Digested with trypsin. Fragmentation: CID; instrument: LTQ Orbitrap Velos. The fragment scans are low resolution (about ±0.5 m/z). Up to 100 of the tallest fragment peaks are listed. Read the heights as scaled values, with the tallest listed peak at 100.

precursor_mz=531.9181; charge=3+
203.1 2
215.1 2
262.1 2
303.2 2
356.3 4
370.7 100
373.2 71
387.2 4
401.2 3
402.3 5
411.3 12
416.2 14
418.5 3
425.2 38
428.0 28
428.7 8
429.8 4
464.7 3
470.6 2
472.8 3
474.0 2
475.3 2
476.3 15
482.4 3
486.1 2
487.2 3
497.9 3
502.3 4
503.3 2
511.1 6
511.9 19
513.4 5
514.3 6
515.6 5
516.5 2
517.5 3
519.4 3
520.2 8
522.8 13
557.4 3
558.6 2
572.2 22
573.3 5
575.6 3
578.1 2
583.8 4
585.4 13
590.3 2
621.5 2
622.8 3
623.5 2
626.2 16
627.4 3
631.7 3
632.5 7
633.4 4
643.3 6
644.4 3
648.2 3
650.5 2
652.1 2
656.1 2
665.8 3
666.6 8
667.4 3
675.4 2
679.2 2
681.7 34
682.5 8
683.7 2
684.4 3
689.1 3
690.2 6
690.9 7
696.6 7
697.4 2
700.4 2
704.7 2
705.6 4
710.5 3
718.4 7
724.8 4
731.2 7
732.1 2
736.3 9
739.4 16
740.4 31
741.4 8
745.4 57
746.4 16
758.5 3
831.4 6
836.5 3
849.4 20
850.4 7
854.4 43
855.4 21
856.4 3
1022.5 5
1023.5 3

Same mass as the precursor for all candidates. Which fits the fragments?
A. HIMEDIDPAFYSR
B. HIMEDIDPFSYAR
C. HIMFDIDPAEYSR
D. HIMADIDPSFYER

A
Matching the b and y ions to the spectrum gives 17 for A, 11 for B, 7 for C and 3 for D.

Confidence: very high
Interpreted peaks:
262.1 → y2
425.2 → y3
428.0 → b7^2 or y7^2
476.3 → b8^2
511.9 → b9^2
572.2 → y4
573.3 → y4 isotope
585.4 → b10^2
626.2 → b5
627.4 → b5 isotope
643.3 → y5
644.4 → y5 isotope
739.4 → b6
740.4 → y6
741.4 → y6 isotope
854.4 → b7
1022.5 → b9
1023.5 → b9 isotope